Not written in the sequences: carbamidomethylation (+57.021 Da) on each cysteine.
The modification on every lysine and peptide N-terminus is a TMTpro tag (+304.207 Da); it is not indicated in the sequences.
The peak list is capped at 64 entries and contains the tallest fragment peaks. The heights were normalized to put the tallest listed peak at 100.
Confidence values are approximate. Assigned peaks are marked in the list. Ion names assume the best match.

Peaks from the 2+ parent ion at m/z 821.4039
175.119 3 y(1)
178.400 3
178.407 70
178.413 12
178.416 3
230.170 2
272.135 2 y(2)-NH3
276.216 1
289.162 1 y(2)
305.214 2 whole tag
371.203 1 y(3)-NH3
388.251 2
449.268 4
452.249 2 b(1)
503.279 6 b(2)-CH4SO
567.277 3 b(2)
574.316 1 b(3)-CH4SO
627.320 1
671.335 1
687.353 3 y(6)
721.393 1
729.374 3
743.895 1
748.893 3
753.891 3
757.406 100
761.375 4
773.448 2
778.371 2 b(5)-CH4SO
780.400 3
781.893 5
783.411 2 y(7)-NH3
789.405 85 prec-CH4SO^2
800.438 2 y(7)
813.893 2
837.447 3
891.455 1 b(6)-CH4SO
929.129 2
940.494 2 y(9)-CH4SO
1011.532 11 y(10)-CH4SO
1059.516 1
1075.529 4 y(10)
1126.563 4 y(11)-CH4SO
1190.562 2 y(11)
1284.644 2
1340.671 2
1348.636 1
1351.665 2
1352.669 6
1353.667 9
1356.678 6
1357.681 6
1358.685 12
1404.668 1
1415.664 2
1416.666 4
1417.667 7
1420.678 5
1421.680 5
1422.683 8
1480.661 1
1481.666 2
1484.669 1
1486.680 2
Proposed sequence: M[Oxidation]DAGM[Oxidation]IGNQVNR [highly likely]
PTMs: oxidation on M1 and oxidation on M5 | Molecular formula: C59[13C]7H113N19[15N]2O23S2 | Theoretical neutral mass: 1640.7935 Da | Matched intensity: 30% | Backbone bonds with an ion: 6 of 11 | Taxon: Homo sapiens | Stretches of unproven order: A3-M5, G7-V10

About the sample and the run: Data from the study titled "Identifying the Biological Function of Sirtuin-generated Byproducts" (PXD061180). Sample from Homo sapiens. The sample: strain: HCT116; material: cell lysate; extract: soluble fraction after 48-58 °C heat gradient; multiplexed treatments: water control, O-acetyl-ADP-ribose, ADP-ribose, nicotinamide, NAD, AMP (1 mM each). The protease used was trypsin. Spectra from Orbitrap Fusion Lumos, fragmentation method HCD.